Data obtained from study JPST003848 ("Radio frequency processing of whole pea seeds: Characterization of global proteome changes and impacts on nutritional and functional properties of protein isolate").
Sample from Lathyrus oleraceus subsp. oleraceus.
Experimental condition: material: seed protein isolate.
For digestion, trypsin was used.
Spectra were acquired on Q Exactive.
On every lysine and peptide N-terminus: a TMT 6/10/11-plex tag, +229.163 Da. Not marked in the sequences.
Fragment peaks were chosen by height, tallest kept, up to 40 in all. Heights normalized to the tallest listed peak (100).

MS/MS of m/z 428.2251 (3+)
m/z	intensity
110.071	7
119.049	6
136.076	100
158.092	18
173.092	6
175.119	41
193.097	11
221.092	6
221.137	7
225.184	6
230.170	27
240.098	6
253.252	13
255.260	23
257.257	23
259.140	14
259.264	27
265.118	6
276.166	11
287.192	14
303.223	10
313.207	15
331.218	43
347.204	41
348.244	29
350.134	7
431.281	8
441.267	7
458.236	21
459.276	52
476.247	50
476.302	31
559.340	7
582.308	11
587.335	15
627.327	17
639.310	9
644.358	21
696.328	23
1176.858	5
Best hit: TQQGYEATR
Est. probability: 0.99
PTMs: only the fixed ones
Calculated monoisotopic mass: 1281.6516 Da
Precursor mass error: +1.4 ppm
Backbone bonds with an ion: 8 of 8
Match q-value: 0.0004
Precursor neutral mass: 1281.653 Da
Order not shown by the fragments: none
Explained peaks:
* 175.119 = y1
* 276.166 = y2
* 347.204 = y3
* 476.247 = y4
* 639.310 = y5
* 696.328 = y6
* 331.218 = b1
* 459.276 = b2
* 587.335 = b3
* 644.358 = b4
* 158.092 = y1-NH3
* 259.140 = y2-NH3
* 458.236 = y4-H2O
* 441.267 = b2-H2O
* 627.327 = b4-NH3
* 303.223 = a1
* 431.281 = a2
* 559.340 = a3
* 173.092 = internal AT
* 193.097 = internal GY-CO
* 221.092 = internal GY
* 350.134 = internal GYE
* 136.076 = Y immonium
* 230.170 = tag ion